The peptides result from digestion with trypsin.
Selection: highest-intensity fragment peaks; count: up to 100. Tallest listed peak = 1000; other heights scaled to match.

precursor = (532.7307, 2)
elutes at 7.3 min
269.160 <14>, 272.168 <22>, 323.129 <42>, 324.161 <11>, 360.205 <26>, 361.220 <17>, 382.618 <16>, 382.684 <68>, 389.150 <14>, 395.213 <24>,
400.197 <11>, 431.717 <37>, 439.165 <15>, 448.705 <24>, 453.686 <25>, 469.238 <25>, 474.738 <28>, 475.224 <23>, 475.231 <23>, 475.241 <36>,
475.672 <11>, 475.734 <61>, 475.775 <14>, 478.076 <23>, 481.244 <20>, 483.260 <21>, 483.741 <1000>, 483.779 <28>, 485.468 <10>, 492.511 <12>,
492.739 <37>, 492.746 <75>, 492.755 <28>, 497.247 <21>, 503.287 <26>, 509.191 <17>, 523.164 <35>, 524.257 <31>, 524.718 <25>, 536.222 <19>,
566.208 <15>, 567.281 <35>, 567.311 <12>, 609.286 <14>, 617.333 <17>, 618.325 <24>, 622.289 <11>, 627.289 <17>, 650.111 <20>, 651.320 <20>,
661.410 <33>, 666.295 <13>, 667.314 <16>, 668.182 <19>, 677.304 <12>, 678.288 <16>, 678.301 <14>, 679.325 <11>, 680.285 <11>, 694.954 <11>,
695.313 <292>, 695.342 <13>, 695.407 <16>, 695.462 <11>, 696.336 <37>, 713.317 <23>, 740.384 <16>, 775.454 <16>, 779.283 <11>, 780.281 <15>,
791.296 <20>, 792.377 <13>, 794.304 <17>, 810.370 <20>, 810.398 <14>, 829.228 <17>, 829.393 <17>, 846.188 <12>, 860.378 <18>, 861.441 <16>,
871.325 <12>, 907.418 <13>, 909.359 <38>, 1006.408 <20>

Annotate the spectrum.
272.168: y2 +PR
439.165: y3 +S[Phospho]
794.304: y6 +EPE
400.197: b3 +RNE
497.247: b4 +P
567.281: y5-H3PO4
696.336: y6-H3PO4
389.150: y6-NH3^2
810.370: y7-H3PO4
695.313: b6-H3PO4
792.377: b7-H3PO4
483.741: prec-H3PO4^2

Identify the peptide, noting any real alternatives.
  RNEPES[Phospho]PR, probability 99%

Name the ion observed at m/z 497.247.
You are looking at b4 at m/z 497.247, which corresponds to the first 4 residues (RNEP), charge 1+.